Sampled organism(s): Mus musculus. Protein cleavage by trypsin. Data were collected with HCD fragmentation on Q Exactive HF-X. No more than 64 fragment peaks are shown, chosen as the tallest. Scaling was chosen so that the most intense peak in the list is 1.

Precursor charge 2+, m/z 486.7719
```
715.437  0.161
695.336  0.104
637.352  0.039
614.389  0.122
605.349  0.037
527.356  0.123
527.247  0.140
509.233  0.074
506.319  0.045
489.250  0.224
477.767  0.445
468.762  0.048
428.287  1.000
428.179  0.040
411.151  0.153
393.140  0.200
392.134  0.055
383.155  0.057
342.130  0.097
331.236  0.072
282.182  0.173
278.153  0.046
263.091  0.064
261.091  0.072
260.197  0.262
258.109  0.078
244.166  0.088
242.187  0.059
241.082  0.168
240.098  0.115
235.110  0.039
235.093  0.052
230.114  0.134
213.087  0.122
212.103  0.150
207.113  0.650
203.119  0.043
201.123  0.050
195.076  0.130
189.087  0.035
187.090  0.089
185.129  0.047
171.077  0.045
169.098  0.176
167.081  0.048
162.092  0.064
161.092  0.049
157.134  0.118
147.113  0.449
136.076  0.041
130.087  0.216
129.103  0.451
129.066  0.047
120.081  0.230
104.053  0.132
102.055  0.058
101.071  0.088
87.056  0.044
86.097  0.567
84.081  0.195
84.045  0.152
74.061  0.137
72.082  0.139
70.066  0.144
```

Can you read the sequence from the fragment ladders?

With m/z 486.7719 and charge 2+, the precursor has a neutral mass of 971.529 Da.

y series, reading in from the C-terminus, initial value water plus a proton (19.018):
y1 147.113: +128.095 = K
y2 260.197: +113.084 = L/I
y3 331.236: +71.039 = A
y4 428.287: +97.051 = P
y5 527.356: +99.069 = V
y6 614.389: +87.033 = S
y7 715.437: +101.048 = T
Gap between the last y ion and the whole peptide (MH+): 257.10 = a gap, perhaps A + W, or E + Q

These steps get as far as {257.10}TSVPALK, leaving the gaps open. Any L could be I.

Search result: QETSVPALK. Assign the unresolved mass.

The gap of 257.10 is QE, calculated 257.101.
Whole peptide: calculated 971.529 Da, measured 971.529.

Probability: 99%
Ions assigned:
70.066 → immonium P
72.082 → immonium V
74.061 → immonium T
84.045 → immonium E-H2O
84.081 → immonium K-NH3
86.097 → immonium L/I
101.071 → a1
102.055 → immonium E
129.103 → y1-H2O
130.087 → y1-NH3
147.113 → y1
157.134 → internal AL-CO
161.092 → internal TS-CO
169.098 → internal PA
171.077 → internal TS-H2O
185.129 → internal AL
189.087 → internal TS
230.114 → a2
240.098 → b2-H2O
241.082 → b2-NH3
242.187 → y2-H2O
258.109 → b2
260.197 → y2
282.182 → internal PAL
331.236 → y3
342.130 → b3-NH3
428.179 → b4-H2O
428.287 → y4
477.767 → precursor-H2O²⁺
527.247 → b5-H2O
527.356 → y5
614.389 → y6
695.336 → b7-H2O
715.437 → y7